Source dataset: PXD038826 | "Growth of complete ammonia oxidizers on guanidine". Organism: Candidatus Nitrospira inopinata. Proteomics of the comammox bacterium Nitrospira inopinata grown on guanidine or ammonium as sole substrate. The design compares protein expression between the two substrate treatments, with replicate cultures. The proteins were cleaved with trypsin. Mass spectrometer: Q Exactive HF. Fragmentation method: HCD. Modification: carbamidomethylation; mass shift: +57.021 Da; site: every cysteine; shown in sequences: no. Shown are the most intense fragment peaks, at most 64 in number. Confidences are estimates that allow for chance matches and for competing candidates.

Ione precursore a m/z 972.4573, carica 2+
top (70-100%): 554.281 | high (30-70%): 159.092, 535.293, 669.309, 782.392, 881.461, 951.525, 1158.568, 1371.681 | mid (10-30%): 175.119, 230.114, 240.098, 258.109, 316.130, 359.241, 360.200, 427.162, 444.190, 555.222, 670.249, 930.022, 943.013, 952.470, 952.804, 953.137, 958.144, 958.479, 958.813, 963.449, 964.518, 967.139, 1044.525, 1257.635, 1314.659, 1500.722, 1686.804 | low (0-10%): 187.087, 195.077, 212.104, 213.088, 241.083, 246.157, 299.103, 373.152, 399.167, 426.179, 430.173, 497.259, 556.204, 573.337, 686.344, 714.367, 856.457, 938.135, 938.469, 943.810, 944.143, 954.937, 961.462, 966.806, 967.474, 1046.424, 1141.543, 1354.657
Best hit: QEWEGGVNYVIDGHNAR (confidence 0.99)
Mods: none
Formula: C84H122N26O28
Share of listed intensity explained: 68%
Bond coverage: 15 of 16
Protein match: Short chain amide porin (NITINOP_2921, A0A0S4KUZ2)
Taxon: Candidatus Nitrospira
Neutral mass: 1942.900 Da
Stretches of unproven order: Q1-E2
Ion assignments:
554.281,y5+
1158.568,y10+
669.309,y6+
782.392,y7+
1371.681,y13+
159.092,Imm-W
881.461,y8+
258.109,b2+
1044.525,y9+
240.098,b2-H2O+
427.162,b3-NH3+
963.449,prec-H2O++
1500.722,y14+
175.119,y1+
1314.659,y12+
444.190,b3+
230.114,a2+
316.130,int EW
670.249,b6-NH3+
360.200,y3+
1686.804,y15+
555.222,b4-H2O+
1257.635,y11+
1046.424,b9-NH3+
497.259,y4+
426.179,b3-H2O+
246.157,y2+
241.083,b2-NH3+
556.204,b4-NH3+
373.152,int WEG
1141.543,y10-NH3+
1354.657,y13-NH3+
686.344,y13++
430.173,int WEGG